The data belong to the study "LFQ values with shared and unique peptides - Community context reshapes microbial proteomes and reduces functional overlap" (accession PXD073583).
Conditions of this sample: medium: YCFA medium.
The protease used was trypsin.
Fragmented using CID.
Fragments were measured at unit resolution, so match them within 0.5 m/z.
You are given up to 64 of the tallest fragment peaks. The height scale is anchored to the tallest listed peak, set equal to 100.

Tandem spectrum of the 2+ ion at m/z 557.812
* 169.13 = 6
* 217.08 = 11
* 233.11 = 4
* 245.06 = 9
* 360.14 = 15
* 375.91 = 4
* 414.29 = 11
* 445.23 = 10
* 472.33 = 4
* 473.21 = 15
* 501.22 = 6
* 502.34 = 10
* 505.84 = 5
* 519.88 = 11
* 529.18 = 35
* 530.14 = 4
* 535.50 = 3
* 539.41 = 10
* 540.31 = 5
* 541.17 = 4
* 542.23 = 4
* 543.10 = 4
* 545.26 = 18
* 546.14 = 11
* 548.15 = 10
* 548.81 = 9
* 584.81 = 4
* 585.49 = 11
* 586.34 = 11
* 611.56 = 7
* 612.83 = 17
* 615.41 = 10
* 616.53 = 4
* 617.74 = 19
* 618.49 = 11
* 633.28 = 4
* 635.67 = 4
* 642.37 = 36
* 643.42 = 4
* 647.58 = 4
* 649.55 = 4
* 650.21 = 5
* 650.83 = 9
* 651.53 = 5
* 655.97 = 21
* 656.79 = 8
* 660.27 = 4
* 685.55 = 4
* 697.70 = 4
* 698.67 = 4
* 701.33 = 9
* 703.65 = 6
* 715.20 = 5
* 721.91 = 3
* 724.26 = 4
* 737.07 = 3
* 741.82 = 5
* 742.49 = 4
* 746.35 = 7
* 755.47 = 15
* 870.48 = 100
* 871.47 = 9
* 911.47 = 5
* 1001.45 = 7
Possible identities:
#1 IMDLIDPIGK, confident
PTMs: none
Share of listed intensity explained: 51%
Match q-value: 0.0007
Organism: Butyrivibrio fibrisolvens
Order not fixed by the main ion series: P7-I8, G9-K10
Annotated peaks:
217.08,a2
245.06,b2
360.14,b3
414.29,y4
445.23,a4
473.21,b4
501.22,y9++
529.18,y5
530.14,y5 isotope
548.81,precursor-H2O++
586.34,b5
642.37,y6
643.42,y6 isotope
701.33,b6
755.47,y7
870.48,y8
871.47,y8 isotope
911.47,b8
1001.45,y9